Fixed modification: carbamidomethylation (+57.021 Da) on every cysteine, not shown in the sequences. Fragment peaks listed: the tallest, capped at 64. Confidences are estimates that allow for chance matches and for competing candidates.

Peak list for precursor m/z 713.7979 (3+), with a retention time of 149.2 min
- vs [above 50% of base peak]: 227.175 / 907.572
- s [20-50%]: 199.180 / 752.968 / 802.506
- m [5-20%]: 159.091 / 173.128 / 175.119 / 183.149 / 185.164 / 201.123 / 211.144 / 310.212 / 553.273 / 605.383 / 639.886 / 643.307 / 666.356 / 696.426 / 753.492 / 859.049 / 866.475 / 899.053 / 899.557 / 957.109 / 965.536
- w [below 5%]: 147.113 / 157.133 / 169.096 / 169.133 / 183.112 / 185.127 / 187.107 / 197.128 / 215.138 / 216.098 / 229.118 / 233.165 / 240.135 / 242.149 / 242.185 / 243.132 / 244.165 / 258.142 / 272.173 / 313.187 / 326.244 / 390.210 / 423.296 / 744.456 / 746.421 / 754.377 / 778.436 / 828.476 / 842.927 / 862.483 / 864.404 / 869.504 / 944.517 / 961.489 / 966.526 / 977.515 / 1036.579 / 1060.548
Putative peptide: LLVPLVLLQHLLLELTRR
ID confidence: 90%
PTMs: none
Molecular formula: C101H179N27O23
Bonds covered: 8 of 17
Neutral mass: 2138.372 Da
Order taken from the database: Q9-R17
Assignments: 175.119: y1; 639.886: y10^2+; 696.426: y11^2+; 752.968: y12^2+; 802.506: y13^2+; 859.049: y14^2+; 907.572: y15^2+; 605.383: y15^3+; 957.109: y16^2+; 227.175: b2; 326.244: b3; 423.296: b4; 744.456: y12-17^2+; 899.053: y15-17^2+; 199.180: a2; 169.133: VP-28 internal; 183.149: PL-28 internal; 197.128: VP internal; 211.144: PL internal; 215.138: LT internal; 242.149: LQ internal; 243.132: LE internal; 310.212: LVP internal; 899.557: y15-17^2+ iso1

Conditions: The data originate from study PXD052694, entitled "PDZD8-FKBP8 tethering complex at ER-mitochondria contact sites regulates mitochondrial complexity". The analysed material came from Mus musculus. Biotin 50 µM 30 min labeling; SDS lysis, acetone precipitation, urea denaturation, reduction/alkylation, trypsin digestion, streptavidin bead enrichment of biotinylated peptides; nano-LC C18 120 min gradient, Q Exactive Plus, top-15 HCD DDA. Sample conditions: strain: Neuro2a; material: cells; genotype: Pdzd8-V5-TurboID knock-in; treatment: biotin; dose: 50 µM; time: 30 min; medium: DMEM complete; extract: streptavidin-enriched biotinylated peptides. The peptides come from proteins digested with trypsin.